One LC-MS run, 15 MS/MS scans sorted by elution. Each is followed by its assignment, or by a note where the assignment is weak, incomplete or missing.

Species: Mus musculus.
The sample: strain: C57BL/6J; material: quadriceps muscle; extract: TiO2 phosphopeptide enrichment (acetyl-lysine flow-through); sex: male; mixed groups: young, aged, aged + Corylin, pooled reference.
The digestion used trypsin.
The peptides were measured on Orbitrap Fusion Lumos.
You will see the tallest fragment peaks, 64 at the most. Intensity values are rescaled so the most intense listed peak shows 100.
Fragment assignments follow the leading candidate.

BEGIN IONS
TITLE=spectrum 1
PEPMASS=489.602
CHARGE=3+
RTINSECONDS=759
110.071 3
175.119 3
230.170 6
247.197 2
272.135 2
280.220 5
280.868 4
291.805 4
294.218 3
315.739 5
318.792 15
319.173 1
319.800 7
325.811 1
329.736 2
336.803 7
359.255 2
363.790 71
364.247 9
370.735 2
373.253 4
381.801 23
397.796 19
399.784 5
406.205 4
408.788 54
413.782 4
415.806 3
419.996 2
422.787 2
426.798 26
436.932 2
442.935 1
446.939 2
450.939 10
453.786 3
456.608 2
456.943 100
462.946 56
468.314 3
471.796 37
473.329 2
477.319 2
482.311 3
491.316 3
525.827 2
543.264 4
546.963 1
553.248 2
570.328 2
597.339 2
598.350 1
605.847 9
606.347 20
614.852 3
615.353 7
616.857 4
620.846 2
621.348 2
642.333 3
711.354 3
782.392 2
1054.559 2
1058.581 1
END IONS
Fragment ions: 175.119 (y(1) +R) | 319.173 (y(3) +SG) | 406.205 (y(4) +S) | 543.264 (y(5) +H) | 272.135 (y(5) 2+) | 642.333 (y(6) +V) | 294.218 (b(1) 2+ +[TMT6plex]-K[TMT6plex]) | 329.736 (b(2) 2+ +A) | 711.354 (y(7)-H3PO4) | 782.392 (y(8)-H3PO4) | 364.247 (b(3)-H3PO4 2+) | 413.782 (b(4)-H3PO4 2+) | 482.311 (b(5)-H3PO4 2+) | 525.827 (b(6)-H3PO4 2+) | 456.943 (parent-H3PO4 3+) | 110.071 (imm H) | 230.170 (intact tag)
Proposed sequence: [TMT6plex]-K[TMT6plex]AS[Phospho]VHSSGR
Est. probability: 99%
Molecular formula: C53[13C]8H106N17[15N]2O20P | Share of listed intensity explained: 26% | Backbone bonds with an ion: 7 of 8 | Observed mass: 1465.784 Da

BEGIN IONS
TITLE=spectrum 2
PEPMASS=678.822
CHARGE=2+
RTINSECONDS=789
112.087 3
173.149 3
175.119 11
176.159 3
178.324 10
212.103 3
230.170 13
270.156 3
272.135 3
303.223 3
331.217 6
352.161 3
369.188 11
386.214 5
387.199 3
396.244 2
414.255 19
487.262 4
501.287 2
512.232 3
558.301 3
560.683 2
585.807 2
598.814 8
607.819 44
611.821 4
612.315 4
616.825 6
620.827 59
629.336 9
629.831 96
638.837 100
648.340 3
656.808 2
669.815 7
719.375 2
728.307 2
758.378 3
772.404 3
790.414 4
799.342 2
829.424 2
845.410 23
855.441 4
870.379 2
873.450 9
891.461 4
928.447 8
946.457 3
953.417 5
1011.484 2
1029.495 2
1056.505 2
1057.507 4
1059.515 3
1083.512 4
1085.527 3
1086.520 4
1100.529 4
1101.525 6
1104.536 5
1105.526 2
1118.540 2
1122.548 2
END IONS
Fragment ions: 175.119 (y(1) +R) | 386.214 (y(3) +PN) | 487.262 (y(4) +T) | 558.301 (y(5) +A) | 629.336 (y(6) +A) | 758.378 (y(7) +E) | 845.410 (y(8) +S) | 331.217 (b(1) +[TMT6plex]-T) | 512.232 (b(2) +T[Phospho]) | 728.307 (b(4) +SE) | 799.342 (b(5) +A) | 870.379 (b(6) +A) | 272.135 (y(2)-NH3) | 369.188 (y(3)-NH3) | 612.315 (y(6)-NH3) | 928.447 (y(9)-H3PO4) | 414.255 (b(2)-H3PO4) | 501.287 (b(3)-H3PO4) | 772.404 (b(6)-H3PO4) | 873.450 (b(7)-H3PO4) | 953.417 (b(7)-H2O) | 303.223 (a(1)) | 629.831 (parent-H3PO4 2+) | 669.815 (parent-H2O 2+) | 212.103 (internal-PN) | 112.087 (imm R-NH3) | 230.170 (intact tag)
Proposed sequence: [TMT6plex]-TT[Phospho]SEAATPNR
Est. probability: 90%
Other contenders: [TMT6plex]-T[Phospho]TSEAATPNR (prob. 5%)
Too few site-determining ions to place the modification firmly.
Molecular formula: C49[13C]4H91N15[15N]O23P | Share of listed intensity explained: 45% | Backbone bonds with an ion: 8 of 9 | Observed mass: 1355.629 Da

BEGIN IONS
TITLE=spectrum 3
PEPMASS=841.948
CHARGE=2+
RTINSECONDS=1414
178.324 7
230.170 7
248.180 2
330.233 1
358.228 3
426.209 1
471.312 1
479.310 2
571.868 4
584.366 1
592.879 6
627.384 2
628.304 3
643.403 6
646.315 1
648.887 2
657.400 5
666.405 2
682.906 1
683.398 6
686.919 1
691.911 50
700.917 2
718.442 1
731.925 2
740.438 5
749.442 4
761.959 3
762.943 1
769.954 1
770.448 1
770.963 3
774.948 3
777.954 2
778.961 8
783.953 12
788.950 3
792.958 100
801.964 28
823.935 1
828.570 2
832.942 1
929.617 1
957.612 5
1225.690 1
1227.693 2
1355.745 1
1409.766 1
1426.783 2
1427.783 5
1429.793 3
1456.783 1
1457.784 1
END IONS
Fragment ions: 358.228 (b(1) +[TMT6plex]-Q) | 471.312 (b(2) +L) | 828.570 (b(3) +K[TMT6plex]) | 957.612 (b(4) +E) | 592.879 (b(6) 2+ +AR) | 657.400 (b(7) 2+ +E) | 628.304 (y(6)-H3PO4) | 1227.693 (y(9)-H3PO4) | 584.366 (b(6)-NH3 2+) | 648.887 (b(7)-NH3 2+) | 691.911 (b(8)-H3PO4 2+) | 740.438 (b(9)-H3PO4 2+) | 330.233 (a(1)) | 929.617 (a(4)) | 792.958 (parent-H3PO4 2+) | 832.942 (parent-H2O 2+) | 230.170 (intact tag)
Proposed sequence: [TMT6plex]-QLK[TMT6plex]EARES[Phospho]PS
Est. probability: 75%
Other contenders: [TMT6plex]-QLK[TMT6plex]EARESPS[Phospho] (prob. 25%)
Too few site-determining ions to place the modification firmly.
Observed mass: 1681.881 Da

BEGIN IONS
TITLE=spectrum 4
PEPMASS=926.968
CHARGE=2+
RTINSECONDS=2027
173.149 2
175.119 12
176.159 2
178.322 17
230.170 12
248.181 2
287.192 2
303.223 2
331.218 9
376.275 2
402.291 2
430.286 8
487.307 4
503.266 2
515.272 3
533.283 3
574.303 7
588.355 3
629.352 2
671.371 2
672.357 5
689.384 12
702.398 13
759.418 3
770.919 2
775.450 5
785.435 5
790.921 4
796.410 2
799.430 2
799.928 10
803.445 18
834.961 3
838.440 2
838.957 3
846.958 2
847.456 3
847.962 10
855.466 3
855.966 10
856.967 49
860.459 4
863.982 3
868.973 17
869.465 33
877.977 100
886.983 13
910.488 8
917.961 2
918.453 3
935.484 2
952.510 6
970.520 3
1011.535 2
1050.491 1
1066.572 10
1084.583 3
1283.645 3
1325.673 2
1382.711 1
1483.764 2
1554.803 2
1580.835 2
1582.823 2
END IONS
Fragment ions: 175.119 (y(1) +R) | 689.384 (y(6)) | 1050.491 (y(9) +PPS[Phospho]) | 331.218 (b(1) +[TMT6plex]-T) | 430.286 (b(2) +V) | 487.307 (b(3) +G) | 588.355 (b(4) +T) | 702.398 (b(5) +N) | 803.445 (b(6) +T) | 672.357 (y(6)-NH3) | 855.466 (y(8)-H3PO4) | 952.510 (y(9)-H3PO4) | 1325.673 (y(13)-H3PO4) | 785.435 (b(6)-H2O) | 1066.572 (b(9)-H3PO4) | 1580.835 (b(14)-H3PO4) | 790.921 (b(14)-H3PO4 2+) | 303.223 (a(1)) | 402.291 (a(2)) | 775.450 (a(6)) | 877.977 (parent-H3PO4 2+) | 917.961 (parent-H2O 2+) | 918.453 (parent-NH3 2+) | 515.272 (internal-PGFGR) | 230.170 (intact tag)
Proposed sequence: [TMT6plex]-TVGTNTPPS[Phospho]PGFGRR
Est. probability: 99%
Molecular formula: C74[13C]4H127N23[15N]O26P | Share of listed intensity explained: 50% | Backbone bonds with an ion: 8 of 14 | Observed mass: 1851.921 Da

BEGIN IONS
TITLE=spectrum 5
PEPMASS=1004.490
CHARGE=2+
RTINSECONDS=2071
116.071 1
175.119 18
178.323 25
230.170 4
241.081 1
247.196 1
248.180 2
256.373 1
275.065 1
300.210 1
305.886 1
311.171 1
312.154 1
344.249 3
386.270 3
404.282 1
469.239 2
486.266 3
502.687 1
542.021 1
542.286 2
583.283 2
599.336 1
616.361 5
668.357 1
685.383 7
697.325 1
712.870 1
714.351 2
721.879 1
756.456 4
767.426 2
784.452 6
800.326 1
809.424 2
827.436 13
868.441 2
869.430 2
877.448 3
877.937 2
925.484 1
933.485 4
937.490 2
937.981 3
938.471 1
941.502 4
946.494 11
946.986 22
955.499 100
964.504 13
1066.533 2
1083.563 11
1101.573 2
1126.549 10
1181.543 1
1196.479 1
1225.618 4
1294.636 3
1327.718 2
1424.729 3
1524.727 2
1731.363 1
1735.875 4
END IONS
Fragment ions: 175.119 (y(1) +R) | 486.266 (y(4) +PVD) | 714.351 (y(6) +NN) | 827.436 (y(7) +I) | 1126.549 (y(10) +PSD) | 1225.618 (y(11) +V) | 386.270 (b(1) +[TMT6plex]-R) | 616.361 (b(3) +TE) | 1181.543 (b(8)) | 469.239 (y(4)-NH3) | 583.283 (y(5)-NH3) | 697.325 (y(6)-NH3) | 809.424 (y(7)-H2O) | 1524.727 (y(14)-H3PO4) | 599.336 (b(3)-NH3) | 685.383 (b(4)-H3PO4) | 784.452 (b(5)-H3PO4) | 1083.563 (b(8)-H3PO4) | 542.286 (b(8)-H3PO4 2+) | 1424.729 (b(11)-H3PO4) | 712.870 (b(11)-H3PO4 2+) | 1735.875 (b(14)-H3PO4) | 868.441 (b(14)-H3PO4 2+) | 955.499 (parent-H3PO4 2+) | 311.171 (internal-NPV) | 312.154 (internal-PVD) | 230.170 (intact tag)
Proposed sequence: [TMT6plex]-RTES[Phospho]VPSDINNPVDR
Est. probability: 99%
Molecular formula: C77[13C]4H136N24[15N]O32P | Share of listed intensity explained: 62% | Backbone bonds with an ion: 8 of 14 | Observed mass: 2006.965 Da

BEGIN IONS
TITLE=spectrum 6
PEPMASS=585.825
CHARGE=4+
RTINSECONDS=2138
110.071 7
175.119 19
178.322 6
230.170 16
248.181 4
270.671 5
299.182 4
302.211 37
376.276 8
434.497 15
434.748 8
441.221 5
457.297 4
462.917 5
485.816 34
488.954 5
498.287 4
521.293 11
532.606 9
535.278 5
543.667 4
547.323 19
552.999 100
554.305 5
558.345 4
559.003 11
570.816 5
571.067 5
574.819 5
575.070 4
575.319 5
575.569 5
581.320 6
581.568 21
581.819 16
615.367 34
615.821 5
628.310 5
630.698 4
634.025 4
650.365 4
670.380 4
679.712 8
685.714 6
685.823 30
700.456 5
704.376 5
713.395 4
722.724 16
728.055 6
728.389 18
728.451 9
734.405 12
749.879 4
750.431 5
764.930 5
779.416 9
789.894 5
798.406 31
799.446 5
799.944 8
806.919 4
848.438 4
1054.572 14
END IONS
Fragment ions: 175.119 (y(1) +R) | 485.816 (y(6) 2+) | 462.917 (y(10) 3+) | 535.278 (b(8) 2+) | 628.310 (b(10) 2+ +AD) | 685.823 (b(11) 2+ +D) | 722.724 (b(16) 3+) | 749.879 (y(11)-NH3 2+) | 581.320 (parent-H2O 4+) | 581.568 (parent-NH3 4+) | 230.170 (intact tag) | 581.819 (parent-NH3 4+ isotope)
Proposed sequence: [TMT6plex]-GVPGREEDADDPEK[TMT6plex]IVR
Est. probability: 80%
Observed mass: 2339.271 Da

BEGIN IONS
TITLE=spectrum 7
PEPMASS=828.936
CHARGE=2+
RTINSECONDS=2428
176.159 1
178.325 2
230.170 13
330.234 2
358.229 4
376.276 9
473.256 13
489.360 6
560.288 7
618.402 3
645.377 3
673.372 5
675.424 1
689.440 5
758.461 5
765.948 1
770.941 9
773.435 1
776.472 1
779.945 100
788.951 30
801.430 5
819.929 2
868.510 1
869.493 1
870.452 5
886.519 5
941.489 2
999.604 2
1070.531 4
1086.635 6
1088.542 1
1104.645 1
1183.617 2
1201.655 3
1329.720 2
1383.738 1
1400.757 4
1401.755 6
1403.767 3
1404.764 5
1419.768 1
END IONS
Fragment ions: 376.276 (y(1) +K[TMT6plex]) | 489.360 (y(2) +L) | 618.402 (y(3) +E) | 689.440 (y(4) +A) | 358.229 (b(1) +[TMT6plex]-Q) | 473.256 (b(2) +D) | 560.288 (b(3) +S) | 673.372 (b(4) +I) | 801.430 (b(5) +Q) | 758.461 (y(5)-H3PO4) | 886.519 (y(6)-H3PO4) | 999.604 (y(7)-H3PO4) | 1086.635 (y(8)-H3PO4) | 1201.655 (y(9)-H3PO4) | 870.452 (b(6)-H3PO4) | 941.489 (b(7)-H3PO4) | 1070.531 (b(8)-H3PO4) | 1183.617 (b(9)-H3PO4) | 330.234 (a(1)) | 645.377 (a(4)) | 773.435 (a(5)) | 779.945 (parent-H3PO4 2+) | 819.929 (parent-H2O 2+) | 230.170 (intact tag)
Proposed sequence: [TMT6plex]-QDSIQS[Phospho]AELK[TMT6plex]
Est. probability: 99%
Molecular formula: C62[13C]8H120N15[15N]2O26P | Share of listed intensity explained: 75% | Backbone bonds with an ion: 9 of 9 | Observed mass: 1655.857 Da

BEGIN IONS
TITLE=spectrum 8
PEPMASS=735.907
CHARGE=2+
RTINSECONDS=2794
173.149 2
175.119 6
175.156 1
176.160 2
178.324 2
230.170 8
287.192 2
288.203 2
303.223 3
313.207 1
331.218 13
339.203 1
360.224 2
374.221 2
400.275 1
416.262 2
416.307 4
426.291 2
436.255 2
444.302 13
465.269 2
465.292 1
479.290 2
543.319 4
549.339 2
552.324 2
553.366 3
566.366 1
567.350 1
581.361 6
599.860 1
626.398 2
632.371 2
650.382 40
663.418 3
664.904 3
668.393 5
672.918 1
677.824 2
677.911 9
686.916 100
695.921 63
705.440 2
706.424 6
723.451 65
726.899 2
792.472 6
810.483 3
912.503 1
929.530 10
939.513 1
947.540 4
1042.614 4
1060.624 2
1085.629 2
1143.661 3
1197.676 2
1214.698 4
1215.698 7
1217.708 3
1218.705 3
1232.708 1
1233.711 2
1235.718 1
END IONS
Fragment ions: 175.119 (y(1) +R) | 288.203 (y(2) +L) | 416.262 (y(3) +Q) | 626.398 (y(5) +PL) | 723.451 (y(6) +P) | 331.218 (b(1) +[TMT6plex]-T) | 444.302 (b(2) +L) | 581.361 (b(3) +H) | 706.424 (y(6)-NH3) | 792.472 (y(7)-H3PO4) | 929.530 (y(8)-H3PO4) | 465.269 (y(8)-H3PO4 2+) | 1042.614 (y(9)-H3PO4) | 426.291 (b(2)-H2O) | 650.382 (b(4)-H3PO4) | 374.221 (b(5)-H3PO4 2+) | 479.290 (b(7)-H3PO4 2+) | 1085.629 (b(8)-H3PO4) | 543.319 (b(8)-H3PO4 2+) | 599.860 (b(9)-H3PO4 2+) | 303.223 (a(1)) | 416.307 (a(2)) | 553.366 (a(3)) | 686.916 (parent-H3PO4 2+) | 726.899 (parent-H2O 2+) | 339.203 (internal-PLQ) | 436.255 (internal-PPLQ) | 549.339 (internal-PPLQL) | 230.170 (intact tag)
Proposed sequence: [TMT6plex]-TLHS[Phospho]PPLQLR
Est. probability: 99%
Molecular formula: C60[13C]4H109N17[15N]O19P | Share of listed intensity explained: 69% | Backbone bonds with an ion: 8 of 9 | Observed mass: 1469.799 Da

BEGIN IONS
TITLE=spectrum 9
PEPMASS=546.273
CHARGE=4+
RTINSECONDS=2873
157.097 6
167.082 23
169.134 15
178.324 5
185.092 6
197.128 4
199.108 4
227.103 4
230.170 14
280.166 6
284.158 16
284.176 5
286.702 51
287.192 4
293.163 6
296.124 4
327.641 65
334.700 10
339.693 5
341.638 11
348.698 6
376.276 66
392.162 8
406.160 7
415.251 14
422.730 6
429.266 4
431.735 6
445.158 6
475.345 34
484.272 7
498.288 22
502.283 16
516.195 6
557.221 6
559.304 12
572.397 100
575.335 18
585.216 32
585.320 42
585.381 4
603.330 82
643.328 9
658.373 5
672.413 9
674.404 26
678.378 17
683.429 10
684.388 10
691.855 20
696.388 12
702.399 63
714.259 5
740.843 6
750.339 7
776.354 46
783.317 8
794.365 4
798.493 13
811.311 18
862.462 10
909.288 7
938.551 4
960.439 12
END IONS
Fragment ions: 376.276 (y(1) +K[TMT6plex]) | 475.345 (y(2) +V) | 572.397 (y(3) +P) | 286.702 (y(3) 2+) | 798.493 (y(5) +PE) | 740.843 (y(11) 2+) | 287.192 (b(1) +[TMT6plex]-G) | 415.251 (b(2) +Q) | 502.283 (b(3) +S) | 603.330 (b(4) +T) | 702.399 (b(5) +V) | 683.429 (y(4)-H2O) | 938.551 (y(7)-H3PO4) | 643.328 (y(10)-H3PO4 2+) | 691.855 (y(11)-H3PO4 2+) | 484.272 (b(3)-H2O) | 585.320 (b(4)-H2O) | 684.388 (b(5)-H2O) | 575.335 (a(4)) | 674.404 (a(5)) | 169.134 (internal-VP-CO) | 197.128 (internal-VP) | 199.108 (internal-PE-CO) | 227.103 (internal-PE) | 445.158 (internal-PPC[Methylthio]T) | 516.195 (internal-PPC[Methylthio]TA) | 230.170 (intact tag)
Proposed sequence: [TMT6plex]-GQSTVPPC[Methylthio]TAS[Phospho]PEPVK[TMT6plex]
Est. probability: 80%
Other contenders: [TMT6plex]-GQSTVPPC[Methylthio]T[Phospho]ASPEPVK[TMT6plex] (prob. 15%)
Too few site-determining ions to place the modification firmly.
Observed mass: 2181.063 Da

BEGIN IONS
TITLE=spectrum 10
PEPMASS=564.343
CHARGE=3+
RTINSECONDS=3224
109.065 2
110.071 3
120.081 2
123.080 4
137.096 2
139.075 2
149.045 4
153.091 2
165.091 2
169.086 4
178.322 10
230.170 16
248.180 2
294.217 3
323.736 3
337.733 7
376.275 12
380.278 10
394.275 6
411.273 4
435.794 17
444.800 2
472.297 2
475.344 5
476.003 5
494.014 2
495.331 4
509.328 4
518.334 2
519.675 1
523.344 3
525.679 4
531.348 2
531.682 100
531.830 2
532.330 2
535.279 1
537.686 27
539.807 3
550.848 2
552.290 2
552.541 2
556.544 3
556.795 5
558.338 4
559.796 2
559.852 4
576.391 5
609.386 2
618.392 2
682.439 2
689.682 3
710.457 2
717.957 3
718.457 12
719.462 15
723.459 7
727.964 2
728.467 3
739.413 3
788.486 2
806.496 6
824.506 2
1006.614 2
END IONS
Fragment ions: 376.275 (y(1) +K[TMT6plex]) | 475.344 (y(2) +V) | 576.391 (y(3) +T) | 723.459 (y(4) +F) | 294.217 (b(1) 2+ +[TMT6plex]-K[TMT6plex]) | 337.733 (b(2) 2+ +S) | 394.275 (b(3) 2+ +I) | 806.496 (y(5)-H3PO4) | 1006.614 (y(7)-H3PO4) | 435.794 (b(4)-H3PO4 2+) | 509.328 (b(5)-H3PO4 2+) | 559.852 (b(6)-H3PO4 2+) | 609.386 (b(7)-H3PO4 2+) | 531.682 (parent-H3PO4 3+) | 558.338 (parent-H2O 3+) | 120.081 (imm F) | 230.170 (intact tag)
Proposed sequence: [TMT6plex]-K[TMT6plex]SIT[Phospho]FTVK[TMT6plex]
Est. probability: 98%
Molecular formula: C67[13C]12H135N13[15N]3O21P | Share of listed intensity explained: 53% | Backbone bonds with an ion: 7 of 7 | Observed mass: 1690.007 Da

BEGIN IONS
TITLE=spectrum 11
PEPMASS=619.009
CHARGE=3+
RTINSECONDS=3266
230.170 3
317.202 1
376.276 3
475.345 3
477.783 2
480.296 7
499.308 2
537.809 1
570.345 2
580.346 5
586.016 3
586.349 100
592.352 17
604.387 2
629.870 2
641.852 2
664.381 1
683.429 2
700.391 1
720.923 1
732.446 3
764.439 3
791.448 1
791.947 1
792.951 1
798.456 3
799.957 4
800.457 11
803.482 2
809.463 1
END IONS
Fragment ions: 376.276 (y(1) +K[TMT6plex]) | 475.345 (y(2) +V) | 604.387 (y(3) +E) | 732.446 (y(5) +GA) | 803.482 (y(6) +A) | 480.296 (y(7) 2+ +R) | 537.809 (y(8) 2+ +D) | 629.870 (y(10) 2+ +AI) | 317.202 (b(1) +[TMT6plex]-S) | 664.381 (y(11)-H3PO4 2+) | 720.923 (y(12)-H3PO4 2+) | 499.308 (b(3)-H3PO4) | 570.345 (b(4)-H3PO4) | 683.429 (b(5)-H3PO4) | 798.456 (b(6)-H3PO4) | 477.783 (b(7)-H3PO4 2+) | 641.852 (b(11)-H3PO4 2+) | 586.349 (parent-H3PO4 3+) | 230.170 (intact tag)
Proposed sequence: [TMT6plex]-SLS[Phospho]AIDRAGAEVK[TMT6plex]
Est. probability: 99%
Molecular formula: C71[13C]8H138N19[15N]2O27P | Share of listed intensity explained: 74% | Backbone bonds with an ion: 9 of 12 | Observed mass: 1854.005 Da

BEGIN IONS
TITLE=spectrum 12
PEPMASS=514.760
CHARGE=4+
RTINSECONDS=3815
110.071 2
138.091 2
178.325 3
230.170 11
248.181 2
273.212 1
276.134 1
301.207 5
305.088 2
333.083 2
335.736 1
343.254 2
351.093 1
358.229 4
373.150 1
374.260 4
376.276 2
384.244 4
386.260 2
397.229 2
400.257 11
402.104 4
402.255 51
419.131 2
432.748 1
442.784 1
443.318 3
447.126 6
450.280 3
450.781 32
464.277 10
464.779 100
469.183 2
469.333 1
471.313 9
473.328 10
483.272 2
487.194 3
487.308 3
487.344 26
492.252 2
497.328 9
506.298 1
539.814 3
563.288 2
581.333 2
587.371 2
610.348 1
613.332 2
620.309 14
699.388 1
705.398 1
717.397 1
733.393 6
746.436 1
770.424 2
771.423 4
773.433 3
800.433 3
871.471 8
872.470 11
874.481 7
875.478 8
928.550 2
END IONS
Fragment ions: 376.276 (y(1) +K[TMT6plex]) | 473.328 (y(2) +P) | 587.371 (y(3) +N) | 343.254 (b(1) +[TMT6plex]-L) | 492.252 (b(2) +C[Methylthio]) | 563.288 (b(3) +A) | 620.309 (b(4) +G) | 733.393 (b(5) +I) | 397.229 (y(5)-H3PO4 2+) | 432.748 (y(6)-H3PO4 2+) | 483.272 (y(7)-H3PO4 2+) | 539.814 (y(8)-H3PO4 2+) | 613.332 (y(9)-H3PO4 2+) | 705.398 (a(5)) | 110.071 (imm H) | 230.170 (intact tag)
Proposed sequence: [TMT6plex]-LC[Methylthio]AGIM[Oxidation]ITAS[Phospho]HNPK[TMT6plex]
Est. probability: 90%
Molecular formula: C79[13C]8H149N20[15N]2O26PS3 | Share of listed intensity explained: 15% | Backbone bonds with an ion: 8 of 13 | Observed mass: 2055.011 Da

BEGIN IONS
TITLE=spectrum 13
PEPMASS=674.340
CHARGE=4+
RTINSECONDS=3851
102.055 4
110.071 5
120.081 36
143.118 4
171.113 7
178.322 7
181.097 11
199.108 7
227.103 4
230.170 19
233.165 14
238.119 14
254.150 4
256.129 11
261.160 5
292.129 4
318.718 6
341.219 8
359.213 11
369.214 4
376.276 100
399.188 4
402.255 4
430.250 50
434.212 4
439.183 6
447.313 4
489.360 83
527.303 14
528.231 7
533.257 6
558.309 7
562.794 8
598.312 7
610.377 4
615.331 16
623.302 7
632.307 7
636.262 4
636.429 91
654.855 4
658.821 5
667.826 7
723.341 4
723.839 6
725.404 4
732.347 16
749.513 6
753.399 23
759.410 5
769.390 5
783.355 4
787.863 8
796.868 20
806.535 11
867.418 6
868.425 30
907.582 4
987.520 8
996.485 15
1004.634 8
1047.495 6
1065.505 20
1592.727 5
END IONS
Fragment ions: 376.276 (y(1) +K[TMT6plex]) | 489.360 (y(2) +L) | 636.429 (y(3) +F) | 318.718 (y(3) 2+) | 749.513 (y(4) +I) | 806.535 (y(5) +G) | 907.582 (y(6) +T) | 1004.634 (y(7) +P) | 359.213 (b(1) +[TMT6plex]-E) | 430.250 (b(2) +A) | 527.303 (b(3) +P) | 753.399 (b(5) +PE) | 868.425 (b(6) +D) | 996.485 (b(7) +Q) | 1065.505 (b(8)-H3PO4) | 1592.727 (b(13)-H3PO4) | 402.255 (a(2)) | 725.404 (a(5)) | 143.118 (internal-GI-CO) | 171.113 (internal-GI) | 181.097 (internal-PT-H2O) | 199.108 (internal-PT) | 227.103 (internal-PE) | 233.165 (internal-IF-CO) | 238.119 (internal-PTG-H2O) | 256.129 (internal-PTG) | 261.160 (internal-IF) | 369.214 (internal-PTGI) | 399.188 (internal-PTAE) | 439.183 (internal-PPED) | 528.231 (internal-PTAEE) | 102.055 (imm E) | 120.081 (imm F) | 230.170 (intact tag)
Proposed sequence: [TMT6plex]-EAPPEDQS[Phospho]PTAEEPTGIFLK[TMT6plex]
Est. probability: 98%
Molecular formula: C111[13C]8H187N24[15N]2O42P | Share of listed intensity explained: 76% | Backbone bonds with an ion: 13 of 19 | Observed mass: 2693.331 Da

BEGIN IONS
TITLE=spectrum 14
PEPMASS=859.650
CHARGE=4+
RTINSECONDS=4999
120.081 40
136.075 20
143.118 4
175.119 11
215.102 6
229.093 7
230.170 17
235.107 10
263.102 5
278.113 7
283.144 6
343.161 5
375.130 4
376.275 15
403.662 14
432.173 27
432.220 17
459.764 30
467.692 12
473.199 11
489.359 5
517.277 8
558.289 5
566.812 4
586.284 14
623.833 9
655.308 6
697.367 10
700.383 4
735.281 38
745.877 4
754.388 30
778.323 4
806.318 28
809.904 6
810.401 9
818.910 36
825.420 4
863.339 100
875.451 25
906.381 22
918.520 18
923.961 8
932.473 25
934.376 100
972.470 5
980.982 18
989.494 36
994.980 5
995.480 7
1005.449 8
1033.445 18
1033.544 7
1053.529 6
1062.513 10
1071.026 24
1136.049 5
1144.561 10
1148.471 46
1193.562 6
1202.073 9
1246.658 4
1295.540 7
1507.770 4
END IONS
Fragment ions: 175.119 (y(1) +R) | 432.220 (y(4) +AGE) | 918.520 (y(6) +K[TMT6plex]E) | 459.764 (y(6) 2+) | 1033.544 (y(7) +D) | 517.277 (y(7) 2+) | 566.812 (y(8) 2+ +V) | 1246.658 (y(9) +N) | 623.833 (y(9) 2+) | 697.367 (y(10) 2+ +F) | 1507.770 (y(11) +N) | 754.388 (y(11) 2+) | 818.910 (y(12) 2+ +E) | 875.451 (y(13) 2+ +L) | 932.473 (y(14) 2+ +N) | 989.494 (y(15) 2+ +N) | 1071.026 (y(16) 2+ +Y) | 1144.561 (y(17) 2+ +F) | 1202.073 (y(18) 2+ +D) | 473.199 (b(1) +[TMT6plex]-Y[Phospho]) | 586.284 (b(2) +L) | 735.281 (b(3) +C[Methylthio]) | 806.318 (b(4) +A) | 863.339 (b(5) +G) | 934.376 (b(6) +A) | 1033.445 (b(7) +V) | 1148.471 (b(8) +D) | 1295.540 (b(9) +F) | 745.877 (y(11)-NH3 2+) | 809.904 (y(12)-H2O 2+) | 810.401 (y(12)-NH3 2+) | 923.961 (y(14)-NH3 2+) | 980.982 (y(15)-NH3 2+) | 1062.513 (y(16)-NH3 2+) | 1136.049 (y(17)-NH3 2+) | 1193.562 (y(18)-NH3 2+) | 558.289 (a(2)) | 778.323 (a(4)) | 906.381 (a(6)) | 1005.449 (a(7)) | 215.102 (internal-VD) | 229.093 (internal-NN) | 235.107 (internal-DF-CO) | 263.102 (internal-DF) | 278.113 (internal-YN) | 343.161 (internal-GAVD) | 120.081 (imm F) | 136.075 (imm Y) | 230.170 (intact tag)
Proposed sequence: [TMT6plex]-Y[Phospho]LC[Methylthio]AGAVDFYNNLENFNVDK[TMT6plex]EAGER
Est. probability: 99%
Molecular formula: C142[13C]8H226N35[15N]2O49PS2 | Share of listed intensity explained: 88% | Backbone bonds with an ion: 21 of 24 | Observed mass: 3434.571 Da

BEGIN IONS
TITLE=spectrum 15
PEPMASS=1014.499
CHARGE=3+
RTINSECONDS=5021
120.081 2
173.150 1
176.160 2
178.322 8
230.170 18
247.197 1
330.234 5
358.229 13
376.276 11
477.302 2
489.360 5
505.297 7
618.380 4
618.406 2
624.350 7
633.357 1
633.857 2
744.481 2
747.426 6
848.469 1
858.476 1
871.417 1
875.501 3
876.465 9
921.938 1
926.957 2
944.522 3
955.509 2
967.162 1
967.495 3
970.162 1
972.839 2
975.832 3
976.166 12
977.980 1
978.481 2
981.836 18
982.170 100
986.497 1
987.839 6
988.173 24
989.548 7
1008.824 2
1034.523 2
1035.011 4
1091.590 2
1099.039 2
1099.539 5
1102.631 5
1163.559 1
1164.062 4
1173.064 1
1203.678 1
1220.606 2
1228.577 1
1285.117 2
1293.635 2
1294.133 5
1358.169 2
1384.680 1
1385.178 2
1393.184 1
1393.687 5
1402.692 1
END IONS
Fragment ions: 376.276 (y(1) +K[TMT6plex]) | 489.360 (y(2) +I) | 618.406 (y(3) +E) | 875.501 (y(5) +QE) | 358.229 (b(1) +[TMT6plex]-Q) | 505.297 (b(2) +F) | 618.380 (b(3) +L) | 747.426 (b(4) +E) | 876.465 (b(5) +E) | 989.548 (b(6) +L) | 1102.631 (b(7) +L) | 1203.678 (b(8) +T) | 926.957 (b(13) 2+) | 858.476 (y(5)-NH3) | 944.522 (y(6)-H3PO4) | 1091.590 (y(7)-H3PO4) | 624.350 (y(8)-H3PO4 2+) | 977.980 (y(14)-H3PO4 2+) | 1034.523 (y(15)-H3PO4 2+) | 1293.635 (y(19)-H3PO4 2+) | 1035.011 (b(15)-H3PO4 2+) | 1099.039 (b(16)-H3PO4 2+) | 1163.559 (b(17)-H3PO4 2+) | 330.234 (a(1)) | 477.302 (a(2)) | 848.469 (a(5)) | 981.836 (parent-H3PO4 3+) | 1008.824 (parent-NH3 3+) | 120.081 (imm F) | 230.170 (intact tag) | 978.481 (y(14)-H3PO4 2+ isotope) | 1164.062 (b(17)-H3PO4 2+ isotope) | 1294.133 (y(19)-H3PO4 2+ isotope)
Proposed sequence: [TMT6plex]-QFLEELLTTQC[Methylthio]DRFS[Phospho]QEEIK[TMT6plex]
Est. probability: 98%
Molecular formula: C124[13C]8H212N29[15N]2O44PS2 | Share of listed intensity explained: 45% | Backbone bonds with an ion: 13 of 19 | Observed mass: 3040.475 Da